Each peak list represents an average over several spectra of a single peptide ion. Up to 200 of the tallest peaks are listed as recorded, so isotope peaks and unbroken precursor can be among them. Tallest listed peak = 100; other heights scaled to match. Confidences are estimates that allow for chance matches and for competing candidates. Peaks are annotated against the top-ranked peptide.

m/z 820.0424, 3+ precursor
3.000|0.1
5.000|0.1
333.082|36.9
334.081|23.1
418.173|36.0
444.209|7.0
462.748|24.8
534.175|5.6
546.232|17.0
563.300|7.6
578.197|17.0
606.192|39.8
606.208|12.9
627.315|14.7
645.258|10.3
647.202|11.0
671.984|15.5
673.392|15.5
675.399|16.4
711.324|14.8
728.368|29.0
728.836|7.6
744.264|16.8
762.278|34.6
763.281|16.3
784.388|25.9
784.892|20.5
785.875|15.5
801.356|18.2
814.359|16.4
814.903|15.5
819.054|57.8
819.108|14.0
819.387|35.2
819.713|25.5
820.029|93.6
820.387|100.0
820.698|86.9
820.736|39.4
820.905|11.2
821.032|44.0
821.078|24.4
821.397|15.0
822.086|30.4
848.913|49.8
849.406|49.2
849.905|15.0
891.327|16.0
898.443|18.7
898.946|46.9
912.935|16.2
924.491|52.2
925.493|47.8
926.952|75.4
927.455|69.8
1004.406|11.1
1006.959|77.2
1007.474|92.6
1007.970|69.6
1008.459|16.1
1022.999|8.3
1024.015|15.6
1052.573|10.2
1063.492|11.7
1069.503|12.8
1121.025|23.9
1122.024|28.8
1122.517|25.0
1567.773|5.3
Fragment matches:
parent^3+: 820.029
y18^2+ 13C: 1007.474
y18^2+: 1006.959
y17^2+: 926.952
y17^2+ 13C: 927.455
y18^2+ 13C2: 1007.970
y8: 924.491
y15^2+: 848.913
y15^2+ 13C: 849.406
y8 13C: 925.493
b3: 333.082
b7: 762.278
y6: 728.368
y14^2+: 784.388
y8^2+: 462.748
y20^2+: 1121.025
y14^2+ 13C: 784.892
y16^2+: 898.443
a5: 578.197
b7-18: 744.264
parent-17^3+: 814.359
b7 13C: 763.281
y18^2+ 13C3: 1008.459
b8: 891.327
y15^2+ 13C2: 849.905
y5: 627.315
b5: 606.208
y19^2+: 1063.492
b9: 1004.406
y9: 1052.573
y14: 1567.773
Candidates, best first:
1) GC(cam)DIC(cam)GVEITDDAQPVTAHPFR	very strong, 99%
Modified residues: carbamidomethylation on C2 and carbamidomethylation on C5 | Chemical formula: C103H160N30O36S2 | Calculated monoisotopic mass: 2457.1053 Da | Share of listed intensity explained: 54% | Cleavages seen: 12 of 21 | Order not shown by the fragments: G1-C2, T10-A13, P15-V16, A18-R22

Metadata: The sample material stems from Zea mays. Fragmentation = CID.